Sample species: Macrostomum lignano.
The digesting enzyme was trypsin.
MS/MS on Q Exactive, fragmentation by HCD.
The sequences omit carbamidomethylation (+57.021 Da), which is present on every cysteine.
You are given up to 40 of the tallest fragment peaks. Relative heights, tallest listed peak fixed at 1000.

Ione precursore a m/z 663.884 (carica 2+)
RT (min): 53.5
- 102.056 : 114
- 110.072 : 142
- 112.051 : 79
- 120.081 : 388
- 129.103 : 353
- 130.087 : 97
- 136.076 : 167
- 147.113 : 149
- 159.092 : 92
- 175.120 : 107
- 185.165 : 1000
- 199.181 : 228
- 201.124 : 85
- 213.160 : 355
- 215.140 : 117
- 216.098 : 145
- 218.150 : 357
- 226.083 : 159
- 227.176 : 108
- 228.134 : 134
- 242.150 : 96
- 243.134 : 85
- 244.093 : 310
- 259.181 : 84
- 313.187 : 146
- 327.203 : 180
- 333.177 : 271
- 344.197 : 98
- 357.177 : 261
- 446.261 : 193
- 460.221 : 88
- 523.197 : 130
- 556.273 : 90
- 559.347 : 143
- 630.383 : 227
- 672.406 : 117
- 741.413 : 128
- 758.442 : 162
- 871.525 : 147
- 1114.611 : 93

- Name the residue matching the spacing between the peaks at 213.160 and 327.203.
  The difference is 114.043, which corresponds to asparagine (N), residue mass 114.043.

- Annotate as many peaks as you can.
  E immonium: 102.06
y1-H2O: 129.10
y1-NH3: 130.09
y1: 147.11
a2: 185.17
internal LL-CO: 199.18
y2-NH3: 201.12
b2: 213.16
internal EL-CO: 215.14
internal NE-CO: 216.10
y2: 218.15
internal NE-H2O: 226.08
internal LL: 227.18
internal LN: 228.13
internal LQ: 242.15
internal EL: 243.13
internal NE: 244.09
internal LQA: 313.19
b3: 327.20
y3: 333.18
internal LNE: 357.18
y4: 446.26
y5: 559.35
y6: 630.38
y7-NH3: 741.41
y7: 758.44
y8: 871.53
y10: 1114.61

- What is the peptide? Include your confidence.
  1. VLNELQALLDAK: 0.99

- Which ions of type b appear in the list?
  b2 and b3.

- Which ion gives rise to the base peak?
  m/z 185.165 is a2: the first 2 residues (VL), charge 1+, minus CO.

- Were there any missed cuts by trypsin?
  No.

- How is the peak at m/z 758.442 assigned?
  The identity of the m/z 758.442 peak is y7: the last 7 residues (QALLDAK), charge 1+.